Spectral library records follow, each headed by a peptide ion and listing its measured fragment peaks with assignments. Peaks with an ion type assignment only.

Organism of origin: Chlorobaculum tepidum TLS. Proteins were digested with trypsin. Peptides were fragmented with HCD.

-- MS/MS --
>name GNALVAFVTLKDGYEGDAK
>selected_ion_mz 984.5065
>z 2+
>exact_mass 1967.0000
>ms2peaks
243.108/100 = b3+
284.198/15 = int ALV
339.166/17 = b4-NH3+
356.193/28 = b4+
509.272/15 = b6-NH3+
739.326/43 = y7+
854.352/42 = y8+
982.450/18 = y9+
1095.532/27 = y10+
1196.581/48 = y11+
1295.646/40 = y12+
1442.712/41 = y13+
1513.743/38 = y14+
Estimated probability: 98%

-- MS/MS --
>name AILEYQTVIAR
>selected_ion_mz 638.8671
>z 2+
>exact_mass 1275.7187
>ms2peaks
185.128/47 = b2+
199.180/5 = int IL-CO
201.122/5 = int TV
215.138/31 = int LE-CO
227.174/3 = int IL
229.130/2 = y2-NH3+
243.133/36 = int LE
246.155/12 = y2+
292.128/8 = int YQ
298.212/16 = b3+
359.240/12 = y3+
399.259/3 = a4+
403.160/3 = int EYQ-H2O
416.738/3 = y7-H2O++
421.171/3 = int EYQ
427.255/6 = b4+
458.308/10 = y4+
541.342/3 = y5-H2O+
559.356/37 = y5+
669.403/6 = y6-H2O+
670.387/6 = y6-NH3+
687.415/45 = y6+
850.477/100 = y7+
961.509/8 = y8-H2O+
962.500/4 = y8-NH3+
979.519/91 = y8+
1074.590/4 = y9-H2O+
1092.603/81 = y9+
Estimated probability: 99%

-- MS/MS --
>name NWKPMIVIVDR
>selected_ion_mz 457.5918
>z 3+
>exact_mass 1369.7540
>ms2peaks
185.165/22 = int IV-CO
201.105/5 = int PM-CO
213.159/12 = int IV
215.103/3 = int VD
229.100/11 = int PM
251.653/5 = y4++
273.119/15 = y2-NH3+
273.135/19 = a2+
283.119/3 = b2-H2O+
284.103/5 = b2-NH3+
290.146/13 = y2+
301.129/12 = b2+
342.184/14 = int PMI
344.200/6 = int MIV
357.195/4 = int KPM
372.189/6 = y3-NH3+
389.214/66 = y3+
412.197/11 = b3-NH3+
429.224/4 = b3+
441.253/4 = int PMIV
470.279/8 = int KPMI
471.776/3 = y8++
502.298/100 = y4+
601.366/49 = y5+
640.290/3 = b5-NH3+
657.317/25 = b5+
714.450/13 = y6+
770.401/25 = b6+
869.469/5 = b7+
942.542/13 = y8+
Estimated probability: 99%